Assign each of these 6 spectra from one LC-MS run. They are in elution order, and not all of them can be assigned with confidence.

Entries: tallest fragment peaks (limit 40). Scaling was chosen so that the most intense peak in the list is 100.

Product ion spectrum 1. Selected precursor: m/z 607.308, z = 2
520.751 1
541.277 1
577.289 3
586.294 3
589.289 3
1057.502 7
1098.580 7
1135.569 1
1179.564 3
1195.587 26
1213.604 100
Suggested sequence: DRQEQRPER (low, 60%); else other (low, 40%)
Ion assignments:
520.751 1 ?
541.277 1 y8-NH3²⁺
577.289 3 ?
586.294 3 ?
589.289 3 ?
1057.502 7 ?
1098.580 7 y8
1135.569 1 ?
1179.564 3 ?
1195.587 26 ?
1213.604 100 prec

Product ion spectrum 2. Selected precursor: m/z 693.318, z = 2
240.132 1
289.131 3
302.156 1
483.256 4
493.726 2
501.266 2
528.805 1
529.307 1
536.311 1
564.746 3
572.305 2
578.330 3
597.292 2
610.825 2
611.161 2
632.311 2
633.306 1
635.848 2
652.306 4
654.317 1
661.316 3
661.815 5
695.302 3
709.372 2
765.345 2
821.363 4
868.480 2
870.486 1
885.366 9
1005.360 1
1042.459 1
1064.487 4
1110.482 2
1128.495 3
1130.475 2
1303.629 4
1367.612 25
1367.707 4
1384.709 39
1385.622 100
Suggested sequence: EKSGVGMM[Oxidation]DC[Carbamidomethyl]KK (very low, 35%); else EKSGVGM[Oxidation]MDC[Carbamidomethyl]KK (very low, 25%); else other (low, 40%)
Ion assignments, assuming the first:
240.132 1 b2-H2O
289.131 3 ?
302.156 1 ?
483.256 4 b5-H2O
493.726 2 ?
501.266 2 b5
528.805 1 ?
529.307 1 ?
536.311 1 ?
564.746 3 y10²⁺
572.305 2 ?
578.330 3 ?
597.292 2 ?
610.825 2 ?
611.161 2 ?
632.311 2 ?
633.306 1 y5-CH4SO
635.848 2 ?
652.306 4 ?
654.317 1 ?
661.316 3 prec-CH4SO²⁺
661.815 5 prec-CH4SO²⁺+i
695.302 3 ?
709.372 2 ?
765.345 2 ?
821.363 4 y7-CH4SO
868.480 2 ?
870.486 1 ?
885.366 9 y7
1005.360 1 ?
1042.459 1 ?
1064.487 4 y10-CH4SO
1110.482 2 y10-H2O
1128.495 3 y10
1130.475 2 ?
1303.629 4 ?
1367.612 25 ?
1367.707 4 ?
1384.709 39 ?
1385.622 100 prec

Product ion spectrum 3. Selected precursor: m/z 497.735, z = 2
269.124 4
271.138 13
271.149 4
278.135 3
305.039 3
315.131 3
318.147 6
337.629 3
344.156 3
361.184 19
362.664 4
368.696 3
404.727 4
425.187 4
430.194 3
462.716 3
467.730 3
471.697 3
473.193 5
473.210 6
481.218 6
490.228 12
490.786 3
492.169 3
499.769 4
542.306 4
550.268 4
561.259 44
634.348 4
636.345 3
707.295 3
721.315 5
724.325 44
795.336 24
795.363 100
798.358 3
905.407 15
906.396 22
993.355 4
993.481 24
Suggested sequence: AQAYAEGER (high, 99%)
Mods: none; Chemical formula: C41H63N13O16; Protein match: Protein FlbE (flbE, Q04953); Residues the ladder does not order: A1-Q2, G7-R9
Ion assignments:
269.124 4 ?
271.138 13 b3
271.149 4 ?
278.135 3 ?
305.039 3 ?
315.131 3 ?
318.147 6 ?
337.629 3 ?
344.156 3 y3-NH3
361.184 19 y3
362.664 4 y6²⁺
368.696 3 ?
404.727 4 ?
425.187 4 ?
430.194 3 ?
462.716 3 ?
467.730 3 ?
471.697 3 ?
473.193 5 y4-NH3
473.210 6 ?
481.218 6 ?
490.228 12 y4
490.786 3 ?
492.169 3 ?
499.769 4 ?
542.306 4 ?
550.268 4 ?
561.259 44 y5
634.348 4 ?
636.345 3 ?
707.295 3 y6-NH3
721.315 5 ?
724.325 44 y6
795.336 24 ?
795.363 100 y7
798.358 3 ?
905.407 15 y8-H2O
906.396 22 y8-NH3
993.355 4 ?
993.481 24 ?

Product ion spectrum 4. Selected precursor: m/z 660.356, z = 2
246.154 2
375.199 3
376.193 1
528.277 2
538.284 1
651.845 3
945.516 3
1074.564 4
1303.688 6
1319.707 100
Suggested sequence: RLVQYGLDEAR (low, 60%); else other (low, 40%)
Ion assignments:
246.154 2 y2
375.199 3 y3
376.193 1 ?
528.277 2 ?
538.284 1 ?
651.845 3 prec-NH3²⁺
945.516 3 b8
1074.564 4 b9
1303.688 6 ?
1319.707 100 prec

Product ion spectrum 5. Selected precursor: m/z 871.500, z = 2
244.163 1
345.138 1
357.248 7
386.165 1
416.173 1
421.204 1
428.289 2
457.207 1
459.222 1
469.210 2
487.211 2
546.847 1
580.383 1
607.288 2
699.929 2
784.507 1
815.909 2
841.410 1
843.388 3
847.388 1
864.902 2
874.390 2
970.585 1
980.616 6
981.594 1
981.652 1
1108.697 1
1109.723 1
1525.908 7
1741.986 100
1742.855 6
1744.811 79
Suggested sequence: TDAGAAFKPVGVVTAPLK (fairly high, 90%)
Mods: none; Chemical formula: C80H132N20O23; Protein match: Amidase family protein (CCNA_01384, A0A0H3C7T1); Residues the ladder does not order: T1-D2, A3-G4, P9-V10, G11-T14, P16-K18
Ion assignments:
244.163 1 ?
345.138 1 b4
357.248 7 y3
386.165 1 ?
416.173 1 b5
421.204 1 ?
428.289 2 y4
457.207 1 ?
459.222 1 ?
469.210 2 b6-H2O
487.211 2 b6
546.847 1 ?
580.383 1 ?
607.288 2 ?
699.929 2 ?
784.507 1 y8
815.909 2 ?
841.410 1 b9-H2O
843.388 3 ?
847.388 1 ?
864.902 2 ?
874.390 2 ?
970.585 1 ?
980.616 6 y10
981.594 1 ?
981.652 1 ?
1108.697 1 y11
1109.723 1 ?
1525.908 7 y16
1741.986 100 prec
1742.855 6 ?
1744.811 79 ?

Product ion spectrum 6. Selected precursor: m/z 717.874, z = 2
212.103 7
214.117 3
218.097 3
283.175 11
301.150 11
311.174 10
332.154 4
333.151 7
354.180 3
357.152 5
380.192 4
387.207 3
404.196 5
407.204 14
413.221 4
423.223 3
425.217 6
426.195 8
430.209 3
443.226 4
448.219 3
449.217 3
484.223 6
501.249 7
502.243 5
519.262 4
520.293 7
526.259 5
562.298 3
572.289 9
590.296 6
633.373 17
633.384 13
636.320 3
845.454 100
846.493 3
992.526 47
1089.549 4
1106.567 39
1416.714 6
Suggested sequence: AASVNFPDLLMTR (high, 99%)
Mods: none; Chemical formula: C63H103N17O19S; Protein match: Quinone oxidoreductase (CCNA_00809, A0A0H3C6C3); Residues the ladder does not order: A1-V4, P7-D8, M11-R13
Ion assignments:
212.103 7 b3-H2O
214.117 3 internal VN
218.097 3 ?
283.175 11 ?
301.150 11 internal SVN
311.174 10 b4-H2O
332.154 4 ?
333.151 7 ?
354.180 3 ?
357.152 5 ?
380.192 4 ?
387.207 3 ?
404.196 5 ?
407.204 14 y3
413.221 4 ?
423.223 3 ?
425.217 6 b5-H2O
426.195 8 b5-NH3
430.209 3 ?
443.226 4 b5
448.219 3 internal SVNF
449.217 3 ?
484.223 6 ?
501.249 7 ?
502.243 5 ?
519.262 4 ?
520.293 7 y4
526.259 5 ?
562.298 3 a6
572.289 9 b6-H2O
590.296 6 b6
633.373 17 y5
633.384 13 ?
636.320 3 ?
845.454 100 y7
846.493 3 ?
992.526 47 y8
1089.549 4 y9-NH3
1106.567 39 y9
1416.714 6 ?

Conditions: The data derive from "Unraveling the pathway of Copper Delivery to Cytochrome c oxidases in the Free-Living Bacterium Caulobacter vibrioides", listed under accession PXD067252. The sample was prepared from Caulobacter vibrioides NA1000. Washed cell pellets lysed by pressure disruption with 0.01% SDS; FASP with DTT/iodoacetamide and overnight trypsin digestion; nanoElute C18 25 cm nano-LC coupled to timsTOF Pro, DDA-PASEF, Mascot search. Conditions of this sample: strain: NA1000; material: whole cells. Proteolysis: trypsin. MS/MS acquired on timsTOF Pro.